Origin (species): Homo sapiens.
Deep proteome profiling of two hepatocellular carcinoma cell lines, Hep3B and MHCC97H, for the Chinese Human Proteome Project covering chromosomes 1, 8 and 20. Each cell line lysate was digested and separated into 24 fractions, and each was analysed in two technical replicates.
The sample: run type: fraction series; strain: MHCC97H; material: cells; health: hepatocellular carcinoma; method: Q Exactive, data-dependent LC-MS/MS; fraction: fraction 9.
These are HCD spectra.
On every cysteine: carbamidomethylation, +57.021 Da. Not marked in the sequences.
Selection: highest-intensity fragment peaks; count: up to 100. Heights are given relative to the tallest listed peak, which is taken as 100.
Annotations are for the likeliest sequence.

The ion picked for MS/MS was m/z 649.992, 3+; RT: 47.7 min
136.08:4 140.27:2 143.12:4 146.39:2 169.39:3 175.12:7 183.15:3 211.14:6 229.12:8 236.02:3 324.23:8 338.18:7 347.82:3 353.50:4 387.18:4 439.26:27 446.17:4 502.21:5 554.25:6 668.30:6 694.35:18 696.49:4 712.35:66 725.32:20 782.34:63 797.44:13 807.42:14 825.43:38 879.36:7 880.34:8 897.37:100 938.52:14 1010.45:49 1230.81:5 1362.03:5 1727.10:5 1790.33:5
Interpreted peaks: 175.12 (y1), 338.18 (y2), 554.25 (y4), 668.30 (y5), 725.32 (y6), 782.34 (y7), 897.37 (y8), 1010.45 (y9), 211.14 (b2), 324.23 (b3), 439.26 (b4), 712.35 (b7), 825.43 (b8), 938.52 (b9), 879.36 (y8-H2O), 880.34 (y8-NH3), 694.35 (b7-H2O), 807.42 (b8-H2O), 183.15 (a2), 797.44 (a8), 229.12 (LD internal), 136.08 (imm. Y)
Likeliest peptide: PLLDTGDIIIDGGNSEYR
Confidence: almost certain, 99%
Modifications: none
Elemental formula: C84H134N22O31
Theoretical neutral mass: 1946.9585 Da
Bond coverage: 13 of 17
Protein match: 6-phosphogluconate dehydrogenase, decarboxylating (PGD, P52209)
Position in protein: 90-107
Species: Homo sapiens
Measured neutral mass: 1946.954 Da